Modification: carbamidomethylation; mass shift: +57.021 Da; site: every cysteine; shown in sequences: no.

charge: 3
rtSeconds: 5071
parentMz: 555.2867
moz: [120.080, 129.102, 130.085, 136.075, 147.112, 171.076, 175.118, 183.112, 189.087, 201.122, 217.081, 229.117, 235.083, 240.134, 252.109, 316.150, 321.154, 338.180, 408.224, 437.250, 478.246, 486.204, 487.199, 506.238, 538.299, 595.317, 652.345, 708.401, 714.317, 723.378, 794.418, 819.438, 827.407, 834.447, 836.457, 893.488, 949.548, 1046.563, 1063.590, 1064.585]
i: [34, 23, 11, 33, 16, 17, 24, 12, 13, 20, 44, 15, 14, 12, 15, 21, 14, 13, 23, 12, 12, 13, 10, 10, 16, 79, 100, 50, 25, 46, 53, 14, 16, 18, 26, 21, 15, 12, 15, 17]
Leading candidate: LDSFHNIQLGTVYR at M+1
Reliability: 0.90
Not ruled out: none found
PTMs: none
Intensity explained: 52%
Cleavages seen: 11 of 13
Residues the ladder does not order: L1-D2, F4-H5
Peak annotations: 175.118 (y1), 338.180 (y2), 437.250 (y3), 538.299 (y4), 595.317 (y5), 708.401 (y6), 836.457 (y7), 949.548 (y8), 1063.590 (y9), 229.117 (b2), 316.150 (b3), 714.317 (b6), 827.407 (b7), 321.154 (y2-NH3), 819.438 (y7-NH3), 1046.563 (y9-NH3), 201.122 (a2), 252.109 (internal HN), 486.204 (internal SFHN), 120.080 (Imm-F), 136.075 (Imm-Y), 1064.585 (y9 M+1)

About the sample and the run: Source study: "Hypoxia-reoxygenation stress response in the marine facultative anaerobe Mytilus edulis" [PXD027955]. Sample organism: Mytilus edulis. Conditions of this sample: material: digestive gland mitochondria; extract: phosphoprotein enrichment; treatment: normoxic control. Enzyme: trypsin. Data acquired on Q Exactive.